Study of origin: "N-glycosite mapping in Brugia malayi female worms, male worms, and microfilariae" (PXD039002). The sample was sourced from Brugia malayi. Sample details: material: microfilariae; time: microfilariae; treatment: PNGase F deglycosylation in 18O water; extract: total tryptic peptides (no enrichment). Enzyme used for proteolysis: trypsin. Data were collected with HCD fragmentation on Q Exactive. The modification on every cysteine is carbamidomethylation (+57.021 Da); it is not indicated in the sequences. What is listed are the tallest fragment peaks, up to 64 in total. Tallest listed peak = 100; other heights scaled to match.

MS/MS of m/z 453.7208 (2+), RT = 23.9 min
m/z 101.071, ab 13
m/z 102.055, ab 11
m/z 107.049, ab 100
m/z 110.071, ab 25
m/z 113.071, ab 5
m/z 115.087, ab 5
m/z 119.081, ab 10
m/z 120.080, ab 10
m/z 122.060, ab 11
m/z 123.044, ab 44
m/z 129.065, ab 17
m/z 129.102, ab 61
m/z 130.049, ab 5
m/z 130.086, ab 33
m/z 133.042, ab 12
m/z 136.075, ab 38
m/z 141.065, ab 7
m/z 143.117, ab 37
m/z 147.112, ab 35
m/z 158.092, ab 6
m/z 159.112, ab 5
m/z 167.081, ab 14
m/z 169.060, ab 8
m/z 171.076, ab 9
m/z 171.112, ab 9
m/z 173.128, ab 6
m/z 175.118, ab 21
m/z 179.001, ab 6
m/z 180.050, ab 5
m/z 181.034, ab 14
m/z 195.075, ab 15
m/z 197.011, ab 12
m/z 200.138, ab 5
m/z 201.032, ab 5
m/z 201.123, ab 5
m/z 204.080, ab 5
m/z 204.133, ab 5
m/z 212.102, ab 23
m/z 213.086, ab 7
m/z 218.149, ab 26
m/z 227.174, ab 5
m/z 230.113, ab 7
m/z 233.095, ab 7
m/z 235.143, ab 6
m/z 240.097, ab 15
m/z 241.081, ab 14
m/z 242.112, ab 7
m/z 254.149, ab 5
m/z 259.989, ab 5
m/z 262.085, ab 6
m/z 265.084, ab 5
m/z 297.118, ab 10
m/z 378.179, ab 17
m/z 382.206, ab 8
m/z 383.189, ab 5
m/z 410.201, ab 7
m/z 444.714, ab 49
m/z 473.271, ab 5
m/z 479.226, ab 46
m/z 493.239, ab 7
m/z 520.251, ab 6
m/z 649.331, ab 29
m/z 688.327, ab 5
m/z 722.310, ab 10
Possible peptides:
1. QEGLTCAK (0.99)
Chemical formula: C36H63N11O14S | Calculated monoisotopic mass: 905.4277 Da | Error: -0.7 ppm | Bond coverage: 5 of 7 | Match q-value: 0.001 | From protein: Phosphotransferase (bma-hxk-1.1, A0A0I9NBR7) | Neutral mass: 905.427 Da | Order taken from the database: Q1-E2, G3-L4
Identified fragments: 101.071: a1 | 102.055: Imm-E | 129.102: y1-H2O | 130.086: y1-NH3 | 133.042: Imm-C(cam) | 147.112: y1 | 200.138: y2-H2O | 201.123: y2-NH3 | 218.149: y2 | 230.113: a2 | 240.097: b2-H2O | 241.081: b2-NH3 | 297.118: b3-H2O | 378.179: y3 | 410.201: b4-H2O | 444.714: parent-H2O²⁺ | 479.226: y4 | 649.331: y6